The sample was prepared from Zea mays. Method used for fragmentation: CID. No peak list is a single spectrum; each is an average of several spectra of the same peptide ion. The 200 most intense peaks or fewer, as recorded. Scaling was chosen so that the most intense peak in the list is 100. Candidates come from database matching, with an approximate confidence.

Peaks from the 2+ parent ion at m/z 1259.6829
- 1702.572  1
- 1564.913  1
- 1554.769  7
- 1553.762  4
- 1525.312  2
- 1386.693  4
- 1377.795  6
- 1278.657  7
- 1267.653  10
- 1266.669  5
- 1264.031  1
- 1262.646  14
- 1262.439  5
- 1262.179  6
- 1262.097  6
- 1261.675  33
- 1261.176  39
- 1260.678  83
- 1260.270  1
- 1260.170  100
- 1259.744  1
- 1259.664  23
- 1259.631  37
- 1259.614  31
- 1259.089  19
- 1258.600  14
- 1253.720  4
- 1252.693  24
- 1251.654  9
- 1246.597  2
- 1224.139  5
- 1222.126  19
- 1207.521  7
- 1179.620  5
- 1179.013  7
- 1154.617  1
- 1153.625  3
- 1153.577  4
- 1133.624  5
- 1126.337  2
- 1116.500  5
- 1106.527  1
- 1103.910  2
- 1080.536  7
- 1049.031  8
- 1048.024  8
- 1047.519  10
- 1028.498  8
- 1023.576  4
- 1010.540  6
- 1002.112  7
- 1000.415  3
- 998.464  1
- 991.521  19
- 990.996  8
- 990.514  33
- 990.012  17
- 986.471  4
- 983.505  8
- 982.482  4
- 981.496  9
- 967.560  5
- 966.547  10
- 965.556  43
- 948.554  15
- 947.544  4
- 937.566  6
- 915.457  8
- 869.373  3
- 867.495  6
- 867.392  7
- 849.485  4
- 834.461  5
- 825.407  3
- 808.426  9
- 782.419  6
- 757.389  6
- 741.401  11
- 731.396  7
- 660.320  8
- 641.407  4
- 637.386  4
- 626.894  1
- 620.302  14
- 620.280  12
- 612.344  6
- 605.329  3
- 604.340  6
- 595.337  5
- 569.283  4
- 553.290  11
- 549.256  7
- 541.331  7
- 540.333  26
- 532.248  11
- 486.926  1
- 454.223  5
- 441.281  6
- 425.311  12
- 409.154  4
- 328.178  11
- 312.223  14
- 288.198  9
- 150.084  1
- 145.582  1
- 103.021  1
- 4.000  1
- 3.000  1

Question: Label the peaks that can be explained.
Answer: 288.198 y2+, 731.396 y6+, 981.496 y8+, 1080.536 y9+, 1179.620 y10+, 1266.669 y11+, 1553.762 y14+, 990.012 y18++, 1047.519 y19++, 1153.577 y21++, 312.223 b3+, 425.311 b4+, 540.333 b5+, 637.386 b6+, 965.556 b9+, 1153.625 b11+, 1252.693 b12+, 849.485 b8-NH3+, 947.544 b9-H2O+, 948.554 b9-NH3+, 937.566 a9+, 1259.664 precursor++, 328.178 int VLD, 454.223 int LDPQ, 541.331 b5+ M+1, 966.547 b9+ M+1, 967.560 b9+ M+2, 990.514 y18++ M+1, 1048.024 y19++ M+1, 1154.617 b11+ M+1, 1554.769 y14+ M+1

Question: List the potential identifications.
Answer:
1. VLVLDPQTVGMVSVVYSQSDLLR (high, 99%)

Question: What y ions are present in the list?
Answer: y2, y6, y8, y9, y10, y11, y14, y18, y19 and y21.

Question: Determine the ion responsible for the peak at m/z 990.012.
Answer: m/z 990.012 represents y18++, namely the last 18 residues (PQTVGMVSVVYSQSDLLR), charge 2+.

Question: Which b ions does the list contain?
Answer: b3, b4, b5, b6, b9, b11 and b12.